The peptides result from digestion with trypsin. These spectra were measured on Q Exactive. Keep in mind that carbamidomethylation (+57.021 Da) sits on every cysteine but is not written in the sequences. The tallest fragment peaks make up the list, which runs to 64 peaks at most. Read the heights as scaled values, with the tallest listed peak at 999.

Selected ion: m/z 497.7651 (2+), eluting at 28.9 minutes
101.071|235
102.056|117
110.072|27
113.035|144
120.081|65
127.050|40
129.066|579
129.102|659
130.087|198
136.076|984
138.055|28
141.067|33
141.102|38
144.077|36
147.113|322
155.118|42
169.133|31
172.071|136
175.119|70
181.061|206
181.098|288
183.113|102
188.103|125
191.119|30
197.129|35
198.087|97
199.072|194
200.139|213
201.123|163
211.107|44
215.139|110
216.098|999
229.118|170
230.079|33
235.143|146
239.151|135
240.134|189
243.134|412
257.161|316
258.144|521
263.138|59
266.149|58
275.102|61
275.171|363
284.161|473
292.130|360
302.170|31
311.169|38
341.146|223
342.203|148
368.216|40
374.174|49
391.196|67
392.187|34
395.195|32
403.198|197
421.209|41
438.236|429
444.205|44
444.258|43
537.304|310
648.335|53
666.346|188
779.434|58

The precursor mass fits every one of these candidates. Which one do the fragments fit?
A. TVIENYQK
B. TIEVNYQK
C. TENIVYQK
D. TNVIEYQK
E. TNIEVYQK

E; TNIEVYQK.

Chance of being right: 99%
Peaks accounted for:
| m/z | ion |
|---|---|
| 101.07 | imm(Q) |
| 102.06 | imm(E) |
| 129.10 | y1-H2O+ |
| 130.09 | y1-NH3+ |
| 136.08 | imm(Y) |
| 147.11 | y1+ |
| 188.10 | a2+ |
| 198.09 | b2-H2O+ |
| 199.07 | b2-NH3+ |
| 201.12 | internal EV-CO |
| 211.11 | internal EV-H2O |
| 215.14 | internal IE-CO |
| 216.10 | b2+ |
| 229.12 | internal EV |
| 235.14 | internal VY-CO |
| 243.13 | internal IE |
| 257.16 | y2-H2O+ |
| 258.14 | y2-NH3+ |
| 263.14 | internal VY |
| 275.17 | y2+ |
| 292.13 | internal YQ |
| 311.17 | b3-H2O+ |
| 342.20 | internal IEV |
| 391.20 | internal VYQ |
| 421.21 | y3-NH3+ |
| 438.24 | y3+ |
| 537.30 | y4+ |
| 648.34 | y5-H2O+ |
| 666.35 | y5+ |
| 779.43 | y6+ |